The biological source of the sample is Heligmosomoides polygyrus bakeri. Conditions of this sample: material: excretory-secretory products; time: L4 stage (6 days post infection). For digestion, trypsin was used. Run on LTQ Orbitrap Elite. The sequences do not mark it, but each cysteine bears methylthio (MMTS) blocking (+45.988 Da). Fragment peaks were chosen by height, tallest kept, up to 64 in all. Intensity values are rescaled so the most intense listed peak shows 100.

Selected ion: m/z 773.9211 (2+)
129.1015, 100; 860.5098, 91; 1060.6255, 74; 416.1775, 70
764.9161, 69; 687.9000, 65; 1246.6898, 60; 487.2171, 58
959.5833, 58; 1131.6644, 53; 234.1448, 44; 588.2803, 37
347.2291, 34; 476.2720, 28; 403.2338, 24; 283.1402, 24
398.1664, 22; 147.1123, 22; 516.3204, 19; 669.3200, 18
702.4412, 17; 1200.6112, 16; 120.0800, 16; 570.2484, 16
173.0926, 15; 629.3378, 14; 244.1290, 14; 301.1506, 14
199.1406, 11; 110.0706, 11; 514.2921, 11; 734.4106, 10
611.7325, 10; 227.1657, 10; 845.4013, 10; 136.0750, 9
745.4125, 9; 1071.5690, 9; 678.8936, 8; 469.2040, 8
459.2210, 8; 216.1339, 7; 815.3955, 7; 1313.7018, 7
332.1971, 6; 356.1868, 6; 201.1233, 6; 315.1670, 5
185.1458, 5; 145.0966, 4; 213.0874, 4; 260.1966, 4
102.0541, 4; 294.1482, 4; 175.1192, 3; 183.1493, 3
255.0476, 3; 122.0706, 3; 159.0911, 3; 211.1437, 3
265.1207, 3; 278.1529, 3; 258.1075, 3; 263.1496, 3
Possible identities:
  GDKDATVSALLELSK	99%
Modified residues: none
Theoretical neutral mass: 1545.8250 Da
Share of listed intensity explained: 81%
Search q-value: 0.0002
Protein match: CUE domain-containing protein (A0A183GNY6)
Organism: Heligmosomoides polygyrus
Measured neutral mass: 1545.828 Da
Residues whose order the peaks leave open: S8-A9
Annotation:
129.1015, 100 [y1-18]; 860.5098, 91 [y8]; 1060.6255, 74 [y10]; 416.1775, 70 [b4]
764.9161, 69 [prec-18(2+)]; 687.9000, 65 [y13(2+)]; 1246.6898, 60 [y12]; 487.2171, 58 [b5]
959.5833, 58 [y9]; 1131.6644, 53 [y11]; 234.1448, 44 [y2]; 588.2803, 37 [unassigned]
347.2291, 34 [y3]; 476.2720, 28 [y4]; 403.2338, 24 [unassigned]; 283.1402, 24 [b3-18]
398.1664, 22 [b4-18]; 147.1123, 22 [y1]; 516.3204, 19 [unassigned]; 669.3200, 18 [b7-18]
702.4412, 17 [y6]; 1200.6112, 16 [b12]; 120.0800, 16 [unassigned]; 570.2484, 16 [b6-18]
173.0926, 15 [AT internal]; 629.3378, 14 [unassigned]; 244.1290, 14 [DK internal]; 301.1506, 14 [b3]
199.1406, 11 [unassigned]; 110.0706, 11 [unassigned]; 514.2921, 11 [unassigned]; 734.4106, 10 [unassigned]
611.7325, 10 [unassigned]; 227.1657, 10 [unassigned]; 845.4013, 10 [b9]; 136.0750, 9 [unassigned]
745.4125, 9 [y14(2+)]; 1071.5690, 9 [b11]; 678.8936, 8 [y13-18(2+)]; 469.2040, 8 [b5-18]
459.2210, 8 [a5]; 216.1339, 7 [y2-18]; 815.3955, 7 [unassigned]; 1313.7018, 7 [b13]
332.1971, 6 [unassigned]; 356.1868, 6 [unassigned]; 201.1233, 6 [TV internal]; 315.1670, 5 [KDA internal]
185.1458, 5 [unassigned]; 145.0966, 4 [AT-28 internal]; 213.0874, 4 [unassigned]; 260.1966, 4 [unassigned]
102.0541, 4 [imm E]; 294.1482, 4 [unassigned]; 175.1192, 3 [unassigned]; 183.1493, 3 [unassigned]
255.0476, 3 [unassigned]; 122.0706, 3 [unassigned]; 159.0911, 3 [unassigned]; 211.1437, 3 [unassigned]
265.1207, 3 [unassigned]; 278.1529, 3 [unassigned]; 258.1075, 3 [unassigned]; 263.1496, 3 [unassigned]